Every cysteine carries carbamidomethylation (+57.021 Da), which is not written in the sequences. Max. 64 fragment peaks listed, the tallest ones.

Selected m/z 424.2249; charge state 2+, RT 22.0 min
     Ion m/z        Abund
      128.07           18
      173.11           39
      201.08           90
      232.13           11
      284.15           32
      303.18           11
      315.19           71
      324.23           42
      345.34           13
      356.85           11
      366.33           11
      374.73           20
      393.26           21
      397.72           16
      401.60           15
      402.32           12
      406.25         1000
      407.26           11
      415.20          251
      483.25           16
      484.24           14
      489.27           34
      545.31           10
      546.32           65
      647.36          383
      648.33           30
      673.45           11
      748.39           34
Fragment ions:
  303.18 y2 +QR
  489.27 y3 +W
  546.32 y4 +G
  647.36 y5 +T
  324.23 y5++
  748.39 y6 +T
  201.08 b2 +VT
  545.31 b5 +TGW
  315.19 y5-H2O++
  284.15 b3-H2O
  173.11 a2
  415.20 p-H2O++
  648.33 y5 13C
Likeliest peptide: VTTGWQR (prob. 0.99)
Monoisotopic mass: 846.4348 Da; Error: +0.5 ppm; Matched intensity: 48%; Bond coverage: 5 of 6; Neutral mass: 846.435 Da

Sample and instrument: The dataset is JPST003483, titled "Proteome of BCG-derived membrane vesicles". The sample was sourced from Mycobacterium tuberculosis variant bovis BCG. Recorded for this sample: strain: BCG; material: membrane vesicles; extract: SDS-PAGE in-gel tryptic digest. The protein sample was treated with trypsin for digestion. Which instrument? LTQ Orbitrap Velos Pro. The fragment scans are low resolution (about ±0.5 m/z).